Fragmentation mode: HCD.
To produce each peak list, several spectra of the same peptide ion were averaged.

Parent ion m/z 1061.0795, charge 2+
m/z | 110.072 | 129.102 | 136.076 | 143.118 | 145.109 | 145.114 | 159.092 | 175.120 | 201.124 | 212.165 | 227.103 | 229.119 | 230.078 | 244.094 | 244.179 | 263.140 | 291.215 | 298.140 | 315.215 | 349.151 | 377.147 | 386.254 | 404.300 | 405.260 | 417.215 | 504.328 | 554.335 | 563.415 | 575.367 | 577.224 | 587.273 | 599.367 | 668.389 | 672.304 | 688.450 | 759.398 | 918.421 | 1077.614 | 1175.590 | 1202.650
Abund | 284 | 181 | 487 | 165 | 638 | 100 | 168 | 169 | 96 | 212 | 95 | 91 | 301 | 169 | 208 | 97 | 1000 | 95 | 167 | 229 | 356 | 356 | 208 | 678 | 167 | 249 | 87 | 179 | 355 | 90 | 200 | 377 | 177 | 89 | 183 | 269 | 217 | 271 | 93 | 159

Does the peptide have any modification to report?
The answer is yes: an iTRAQ 4-plex tag on the N-terminus, carbamidomethylation on C6 and an iTRAQ 4-plex tag on K16.

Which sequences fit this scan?
(itraq4)-VAANVC(cam)WVFNQLAVNK(itraq4) [0.99]

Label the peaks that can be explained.
* 291.215 = y1
* 405.260 = y2
* 145.109 = intact tag
* 599.367 = b5
* 386.254 = b3
* 575.367 = y4
* 1077.614 = y8
* 759.398 = b6
* 504.328 = y3
* 244.179 = b1
* 688.450 = y5
* 159.092 = imm W
* 315.215 = b2

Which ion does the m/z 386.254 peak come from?
At m/z 386.254 the ion is b3, which denotes the first 3 residues (VAA), charge 1+.